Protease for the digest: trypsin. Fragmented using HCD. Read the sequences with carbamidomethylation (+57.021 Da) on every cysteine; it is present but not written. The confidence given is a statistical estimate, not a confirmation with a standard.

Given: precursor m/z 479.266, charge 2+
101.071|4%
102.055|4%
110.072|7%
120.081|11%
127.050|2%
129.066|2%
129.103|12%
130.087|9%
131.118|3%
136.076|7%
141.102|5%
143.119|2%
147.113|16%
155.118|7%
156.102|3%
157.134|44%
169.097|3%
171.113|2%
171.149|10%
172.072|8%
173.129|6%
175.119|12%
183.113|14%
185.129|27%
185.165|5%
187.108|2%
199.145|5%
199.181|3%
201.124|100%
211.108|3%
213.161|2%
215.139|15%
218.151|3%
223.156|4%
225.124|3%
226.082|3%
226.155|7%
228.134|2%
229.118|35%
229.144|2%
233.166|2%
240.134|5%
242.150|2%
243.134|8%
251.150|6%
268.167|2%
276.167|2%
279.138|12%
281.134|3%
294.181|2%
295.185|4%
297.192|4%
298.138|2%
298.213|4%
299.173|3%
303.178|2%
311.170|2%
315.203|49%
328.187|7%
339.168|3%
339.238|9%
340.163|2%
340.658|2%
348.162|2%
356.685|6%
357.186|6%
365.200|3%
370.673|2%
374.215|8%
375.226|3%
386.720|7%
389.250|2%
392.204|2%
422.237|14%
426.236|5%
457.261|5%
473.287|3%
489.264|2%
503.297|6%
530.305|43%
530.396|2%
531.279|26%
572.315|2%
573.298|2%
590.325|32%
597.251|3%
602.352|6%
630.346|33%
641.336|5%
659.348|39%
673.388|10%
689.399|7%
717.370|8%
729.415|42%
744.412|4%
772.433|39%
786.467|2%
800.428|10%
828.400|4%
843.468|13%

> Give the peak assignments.
147.113,y1 +K
218.151,y2 +A
315.203,y3 +P
531.279,y5 +SE
630.346,y6 +V
729.415,y7 +V
229.118,b2 +DI
328.187,b3 +V
129.103,y1-H2O
130.087,y1-NH3
297.192,y3-H2O
426.236,y4-H2O
211.108,b2-H2O
201.124,a2
298.138,int EPA
102.055,Imm-E

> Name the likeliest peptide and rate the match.
#1 DIVVSEPAK: 0.99

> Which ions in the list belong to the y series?
y1, y2, y3, y5, y6 and y7.

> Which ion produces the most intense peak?
The peak at m/z 201.124 is a2: the first 2 residues (DI), charge 1+, minus CO.

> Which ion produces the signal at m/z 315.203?
m/z 315.203 is labelled y3, which refers to the last 3 residues (PAK), charge 1+.